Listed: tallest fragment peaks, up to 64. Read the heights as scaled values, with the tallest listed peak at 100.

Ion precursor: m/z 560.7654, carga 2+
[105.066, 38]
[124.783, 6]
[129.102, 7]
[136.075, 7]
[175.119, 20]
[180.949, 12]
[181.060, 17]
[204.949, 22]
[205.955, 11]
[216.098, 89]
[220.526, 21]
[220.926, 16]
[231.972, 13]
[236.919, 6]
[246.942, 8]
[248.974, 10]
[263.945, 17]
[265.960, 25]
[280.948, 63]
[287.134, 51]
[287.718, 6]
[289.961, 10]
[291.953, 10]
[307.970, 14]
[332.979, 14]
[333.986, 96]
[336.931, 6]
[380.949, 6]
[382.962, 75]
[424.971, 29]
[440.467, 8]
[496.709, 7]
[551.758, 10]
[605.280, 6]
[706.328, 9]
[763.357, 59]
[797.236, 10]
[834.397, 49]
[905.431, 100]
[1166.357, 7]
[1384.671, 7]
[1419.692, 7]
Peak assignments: y1 +R 175.12 | y7 763.36 | y8 +A 834.40 | y9 +A 905.43 | b2 +SQ 216.10 | b3 +A 287.13 | precursor-H2O++ 551.76
Top candidate: SQAAGTDTVDR
Assignment confidence: 99%
Modified residues: none
Precursor mass error: +0.6 ppm
Intensity explained: 38%
Precursor neutral mass: 1119.516 Da
Order not fixed by the main ion series: S1-Q2, G5-D10

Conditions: Proteins were digested with trypsin. The mass spectrometer was Orbitrap Fusion. These are deconvoluted peaks, so an ion of higher charge, the precursor included, can appear at its 1+ m/z.